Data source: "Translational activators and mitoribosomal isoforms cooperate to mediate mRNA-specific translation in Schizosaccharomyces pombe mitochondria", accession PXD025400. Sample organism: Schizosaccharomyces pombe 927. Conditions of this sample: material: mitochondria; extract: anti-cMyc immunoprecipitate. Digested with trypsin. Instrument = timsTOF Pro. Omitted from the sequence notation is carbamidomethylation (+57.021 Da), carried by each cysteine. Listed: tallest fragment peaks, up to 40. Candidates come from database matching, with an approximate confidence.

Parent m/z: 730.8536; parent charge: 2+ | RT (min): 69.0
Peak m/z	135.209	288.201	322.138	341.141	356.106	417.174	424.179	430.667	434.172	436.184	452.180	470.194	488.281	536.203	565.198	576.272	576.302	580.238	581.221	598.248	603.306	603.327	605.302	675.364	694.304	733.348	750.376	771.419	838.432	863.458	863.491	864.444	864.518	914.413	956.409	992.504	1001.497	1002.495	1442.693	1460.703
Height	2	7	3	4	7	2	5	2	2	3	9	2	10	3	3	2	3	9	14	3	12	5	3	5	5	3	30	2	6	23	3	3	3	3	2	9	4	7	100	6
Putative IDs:
#1 QPDQELFDAELR	99%
Calculated mass: 1459.6943 Da | Precursor error: -1.1 ppm | Matched intensity: 44% | Backbone bonds with an ion: 7 of 11 | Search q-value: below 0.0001 | Source protein: Delta(7)-sterol 5(6)-desaturase erg32 (erg32, O13666) | Taxon: Schizosaccharomyces pombe | Order not shown by the fragments: Q1-D3, A9-E10, L11-R12
Identified fragments:
- y6, 750.38
- y7, 863.46
- b5-NH3, 581.22
- y5, 603.31
- y4, 488.28
- y8, 992.50
- b5-H2O, 580.24
- b4-NH3, 452.18
- y2, 288.20
- parent, 1460.70
- b6-NH3, 694.30
- b3, 341.14
- y6-NH3, 733.35
- b5, 598.25
- b8-NH3, 956.41